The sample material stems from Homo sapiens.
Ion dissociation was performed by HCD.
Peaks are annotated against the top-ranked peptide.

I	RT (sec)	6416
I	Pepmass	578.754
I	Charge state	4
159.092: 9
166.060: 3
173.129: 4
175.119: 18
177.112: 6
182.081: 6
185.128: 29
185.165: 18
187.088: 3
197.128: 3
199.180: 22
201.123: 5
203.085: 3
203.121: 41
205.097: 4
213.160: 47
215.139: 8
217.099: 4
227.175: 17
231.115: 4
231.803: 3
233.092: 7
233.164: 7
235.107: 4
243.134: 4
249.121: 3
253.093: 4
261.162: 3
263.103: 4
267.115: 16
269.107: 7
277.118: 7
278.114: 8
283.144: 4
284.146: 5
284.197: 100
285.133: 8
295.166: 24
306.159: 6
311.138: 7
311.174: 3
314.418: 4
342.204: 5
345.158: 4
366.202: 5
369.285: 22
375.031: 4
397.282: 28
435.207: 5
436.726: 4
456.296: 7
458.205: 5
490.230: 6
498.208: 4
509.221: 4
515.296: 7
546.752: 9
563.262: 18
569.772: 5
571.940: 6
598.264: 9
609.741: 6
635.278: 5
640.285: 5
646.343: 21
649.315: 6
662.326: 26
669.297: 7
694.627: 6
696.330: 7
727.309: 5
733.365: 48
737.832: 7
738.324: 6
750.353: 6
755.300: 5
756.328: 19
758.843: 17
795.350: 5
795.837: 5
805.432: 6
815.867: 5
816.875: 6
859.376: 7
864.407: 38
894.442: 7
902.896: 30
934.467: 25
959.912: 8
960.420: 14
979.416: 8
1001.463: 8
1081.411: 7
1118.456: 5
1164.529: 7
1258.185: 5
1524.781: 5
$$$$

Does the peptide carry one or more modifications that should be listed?
No modifications to list.

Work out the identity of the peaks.
175.119 y1 +R
563.262 y4 +EMQ
662.326 y5 +V
733.365 y6 +A
864.407 y7 +M
1001.463 y8 +H
1164.529 y9 +Y
815.867 y13^2+
859.376 y14^2+ +S
902.896 y15^2+ +S
959.912 y16^2+ +N
640.285 y16^3+
694.627 y17^3+ +Y
738.324 y18^3+ +M
231.115 b2 +VM
203.121 a2
960.420 y16^2+ isotope

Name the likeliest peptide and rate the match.
VMYNSSDHDVYHMAVEMQR
P(correct): 99%

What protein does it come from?
Bromodomain-containing protein 8 (BRD8, Q9H0E9), residues 784 to 802.

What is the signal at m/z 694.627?
The ion y17^3+ accounts for m/z 694.627: the last 17 residues (YNSSDHDVYHMAVEMQR), charge 3+.